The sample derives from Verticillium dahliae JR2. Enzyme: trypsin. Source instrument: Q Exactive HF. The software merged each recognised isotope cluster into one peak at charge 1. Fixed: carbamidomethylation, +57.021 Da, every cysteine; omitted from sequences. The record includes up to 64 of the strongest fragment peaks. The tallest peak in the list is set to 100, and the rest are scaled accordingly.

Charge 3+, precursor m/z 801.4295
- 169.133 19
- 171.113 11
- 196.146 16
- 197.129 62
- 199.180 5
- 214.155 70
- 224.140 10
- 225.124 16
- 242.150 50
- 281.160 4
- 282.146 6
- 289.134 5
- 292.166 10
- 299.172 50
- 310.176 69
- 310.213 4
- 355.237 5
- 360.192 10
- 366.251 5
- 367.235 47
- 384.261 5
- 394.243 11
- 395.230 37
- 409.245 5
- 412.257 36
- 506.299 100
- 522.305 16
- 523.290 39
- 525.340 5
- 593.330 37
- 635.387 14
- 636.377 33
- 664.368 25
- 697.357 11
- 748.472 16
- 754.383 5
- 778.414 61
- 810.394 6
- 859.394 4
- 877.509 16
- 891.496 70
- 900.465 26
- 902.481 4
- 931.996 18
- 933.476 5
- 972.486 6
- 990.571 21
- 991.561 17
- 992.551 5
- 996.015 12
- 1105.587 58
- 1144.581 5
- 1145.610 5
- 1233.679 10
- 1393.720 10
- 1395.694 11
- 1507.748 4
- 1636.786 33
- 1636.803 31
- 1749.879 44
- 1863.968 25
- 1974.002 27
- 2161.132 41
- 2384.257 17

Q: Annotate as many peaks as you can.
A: y2 +YK 310.18 | y3 +V 409.25 | y4 +P 506.30 | y5 +S 593.33 | y6 +A 664.37 | y7 +N 778.41 | y8 +L 891.50 | y9 +V 990.57 | y10 +D 1105.59 | y11 +K 1233.68 | y12 +C 1393.72 | y12++ 697.36 | y13 +N 1507.75 | y13++ 754.38 | y14 +E 1636.80 | y15 +I 1749.88 | y16++ +L 932.00 | y17++ +Q 996.02 | y19 +GL 2161.13 | b2 +QL 242.15 | b3 +G 299.17 | b4 +L 412.26 | y2-H2O 292.17 | y14-NH3++ 810.39 | y17-NH3 1974.00 | b2-H2O 224.14 | b2-NH3 225.12 | b3-H2O 281.16 | b3-NH3 282.15 | b4-H2O 394.24 | b4-NH3 395.23 | b5-H2O 522.31 | b5-NH3 523.29 | b6-H2O 635.39 | b6-NH3 636.38 | b7-H2O 748.47 | b8-H2O 877.51 | b9-H2O 991.56 | b9-NH3 992.55 | b12-NH3 1395.69 | a2 214.16 | a4 384.26 | PV-CO internal 169.13 | LG internal 171.11 | PV internal 197.13 | CK internal 289.13 | LQL internal 355.24 | PVY internal 360.19

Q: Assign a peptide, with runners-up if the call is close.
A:
  QLGLQLIENCKDVLNASPVYK (prob. 0.99)

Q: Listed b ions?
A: b2, b3 and b4.

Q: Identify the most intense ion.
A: The identity of the m/z 506.299 peak is y4: the last 4 residues (PVYK), charge 1+.

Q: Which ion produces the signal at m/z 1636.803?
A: Ion: y14. m/z: 1636.803. Corresponds to the last 14 residues (ENCKDVLNASPVYK), charge 1+.